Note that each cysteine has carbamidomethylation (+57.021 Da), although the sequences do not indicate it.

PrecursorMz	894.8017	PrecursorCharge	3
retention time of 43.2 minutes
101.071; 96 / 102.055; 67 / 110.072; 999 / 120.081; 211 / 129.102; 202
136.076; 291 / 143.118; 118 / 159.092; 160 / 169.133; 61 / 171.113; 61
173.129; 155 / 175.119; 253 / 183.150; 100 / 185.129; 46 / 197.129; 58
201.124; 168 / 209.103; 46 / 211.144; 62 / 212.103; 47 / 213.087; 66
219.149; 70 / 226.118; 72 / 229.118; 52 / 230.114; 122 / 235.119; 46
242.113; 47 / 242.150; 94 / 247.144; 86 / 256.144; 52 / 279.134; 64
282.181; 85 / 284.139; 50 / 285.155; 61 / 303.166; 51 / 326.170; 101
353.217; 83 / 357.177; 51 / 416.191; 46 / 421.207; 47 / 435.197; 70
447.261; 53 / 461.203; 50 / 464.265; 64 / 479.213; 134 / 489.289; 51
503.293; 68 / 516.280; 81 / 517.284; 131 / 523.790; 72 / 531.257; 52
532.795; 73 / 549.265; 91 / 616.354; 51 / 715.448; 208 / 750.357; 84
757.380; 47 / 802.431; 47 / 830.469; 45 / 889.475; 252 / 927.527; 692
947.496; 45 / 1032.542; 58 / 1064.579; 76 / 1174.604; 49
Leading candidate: YDRLIIDGVEASTGQHPDLVSLQR (high, 90%)
PTMs: none
Theoretical neutral mass: 2681.3773 Da
Explained intensity: 58%
Bond coverage: 9 of 23
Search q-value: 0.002
Precursor neutral mass: 2681.383 Da
Order not fixed by the main ion series: Y1-R3, L4-D7, G8-E10, A11-Q15, L19-V20, S21-Q23
Fragment ions: immonium Q (101.07); immonium E (102.06); immonium H (110.07); immonium Y (136.08); SL-CO internal (173.13); y1 (175.12); SL internal (201.12); PD internal (213.09); ID internal (229.12); HP internal (235.12); LQ internal (242.15); PDL internal (326.17); GVEA internal (357.18); b3 (435.20); y8²⁺ (464.27); y4 (503.29); y9-H2O²⁺ (523.79); b4-NH3 (531.26); y9²⁺ (532.80); y6 (715.45); y7 (830.47); b7 (889.48); y8 (927.53); y9 (1064.58); b10 (1174.60)

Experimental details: Sample species: Macrostomum lignano. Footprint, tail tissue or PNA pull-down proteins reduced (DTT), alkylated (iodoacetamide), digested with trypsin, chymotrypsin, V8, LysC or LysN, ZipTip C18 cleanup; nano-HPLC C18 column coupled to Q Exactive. Conditions of this sample: strain: DV1. For digestion, trypsin was used. Instrument: Q Exactive, HCD.